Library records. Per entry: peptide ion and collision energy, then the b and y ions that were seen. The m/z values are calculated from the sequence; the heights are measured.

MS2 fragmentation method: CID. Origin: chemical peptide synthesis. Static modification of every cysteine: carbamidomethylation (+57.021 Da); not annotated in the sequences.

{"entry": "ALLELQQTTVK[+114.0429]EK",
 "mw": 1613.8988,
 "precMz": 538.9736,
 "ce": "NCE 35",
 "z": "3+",
 "mz": [185.13,276.16,298.21,359.71,410.23,427.26,474.26,518.29,594.83,617.36,659.35,668.40,670.38,715.90,718.41,734.90,772.44,796.46,819.46],
 "ab": [11,1,4,1,3,4,3,8,13,4,17,2,2,100,5,1,3,3,3],
 "ann": ["b2+","y2+","b3+","y5++","y6++","b4+","y7++","y3+","y9++","y4+","y10++","b6+","b11++","y11++","y5+","b12++","y12++","b7+","y6+"]}

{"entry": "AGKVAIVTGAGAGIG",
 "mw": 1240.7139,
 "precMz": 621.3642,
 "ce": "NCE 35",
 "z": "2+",
 "mz": [189.12,246.14,257.16,317.18,356.23,374.20,399.25,427.27,445.24,463.28,498.80,502.26,527.31,540.35,557.33,583.85,585.85,603.31,639.42,702.38,740.47,797.49,815.46,868.53,886.50,925.55,985.57,996.58,1053.61],
 "ab": [1,2,4,2,8,7,3,30,3,2,3,22,35,100,2,71,4,69,80,68,37,5,19,23,6,6,3,21,31],
 "ann": ["y2+","y3+","b3+","y4+","b4+","y5+","b9++","b5+","y6+","b11++","b12++","y7+","b13++","b6+","y13++","b14++","y14++","y8+","b7+","y9+","b8+","b9+","y10+","b10+","y11+","b11+","y12+","b12+","b13+"]}

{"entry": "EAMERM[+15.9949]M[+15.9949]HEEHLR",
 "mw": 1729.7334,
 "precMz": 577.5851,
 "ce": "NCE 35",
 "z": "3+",
 "mz": [175.12,410.71,425.26,461.17,484.22,524.70,554.30,557.74,589.23,635.79,653.75,683.35,700.31,765.83,778.82,820.41],
 "ab": [14,43,43,43,29,43,86,29,14,71,14,100,57,86,43,29],
 "ann": ["y1+","y6++","y3+","b4+","y7++","b8++","y4+","y8++","b9++","y9++","b10++","y5+","y10++","y11++","b12++","y6+"]}

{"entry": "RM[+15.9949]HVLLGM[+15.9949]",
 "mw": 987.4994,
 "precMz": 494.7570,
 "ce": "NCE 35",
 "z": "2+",
 "mz": [166.05,223.07,270.64,304.14,327.18,336.16,343.19,383.72,412.23,441.20,449.24,540.27,548.31,653.36,685.37,766.44,823.46],
 "ab": [48,74,6,7,29,58,1,34,56,23,45,47,9,100,7,96,54],
 "ann": ["y1+","y2+","b4++","b2+","b5++","y3+","y6++","b6++","b7++","b3+","y4+","b4+","y5+","b5+","y6+","b6+","b7+"]}

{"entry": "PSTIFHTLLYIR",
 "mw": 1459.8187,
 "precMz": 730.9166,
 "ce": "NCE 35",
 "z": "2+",
 "mz": [286.14,288.20,342.18,399.22,451.27,458.27,531.81,546.29,564.35,587.32,588.35,638.87,643.86,677.43,682.39,683.35,778.48,784.40,897.48,915.54,1010.57,1062.61,1173.63,1175.69,1276.74,1286.71],
 "ab": [7,5,5,14,23,14,75,9,32,11,5,70,5,36,27,39,57,7,18,100,20,84,9,11,5,16],
 "ann": ["b3+","y2+","b6++","b4+","y3+","y7++","y8++","b5+","y4+","b10++","y9++","y10++","b11++","y5+","y11++","b6+","y6+","b7+","b8+","y7+","b9+","y8+","b10+","y9+","y10+","b11+"]}

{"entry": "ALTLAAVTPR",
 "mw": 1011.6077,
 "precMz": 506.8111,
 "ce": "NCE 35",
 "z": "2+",
 "mz": [175.12,185.13,272.17,286.18,373.22,399.26,414.75,470.30,471.29,472.29,541.33,543.32,614.36,640.40,727.45,741.45,828.49,838.50],
 "ab": [6,11,55,19,100,18,38,47,11,56,39,70,56,81,14,57,35,2],
 "ann": ["y1+","b2+","y2+","b3+","y3+","b4+","y8++","b5+","y9++","y4+","b6+","y5+","y6+","b7+","y7+","b8+","y8+","b9+"]}

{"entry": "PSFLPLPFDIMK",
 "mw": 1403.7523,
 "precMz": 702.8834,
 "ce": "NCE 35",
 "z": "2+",
 "mz": [332.16,391.24,445.24,480.76,542.30,655.38,750.39,863.47,960.52,1014.53,1073.61,1220.67,1258.65,1307.71],
 "ab": [14,2,17,2,2,5,10,3,100,3,8,6,1,2],
 "ann": ["b3+","y3+","b4+","y8++","b5+","b6+","y6+","y7+","y8+","b9+","y9+","y10+","b11+","y11+"]}

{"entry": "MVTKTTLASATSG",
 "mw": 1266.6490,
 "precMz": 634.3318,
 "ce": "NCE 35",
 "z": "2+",
 "mz": [231.12,264.12,331.68,332.16,335.16,422.19,423.74,460.26,467.26,493.23,502.78,519.28,553.30,561.31,568.81,596.82,606.31,662.35,707.36,775.44,808.40,846.48,933.51,936.50,1004.54,1037.55,1105.59,1136.62],
 "ab": [7,15,5,5,10,37,2,7,5,57,23,14,79,12,6,23,23,16,5,65,4,100,40,5,48,30,24,2],
 "ann": ["b2+","y3+","b6++","b3+","y4+","y5+","b8++","b4+","b9++","y6+","b10++","y11++","b11++","b5+","y12++","b12++","y7+","b6+","y8+","b7+","y9+","b8+","b9+","y10+","b10+","y11+","b11+","y12+"]}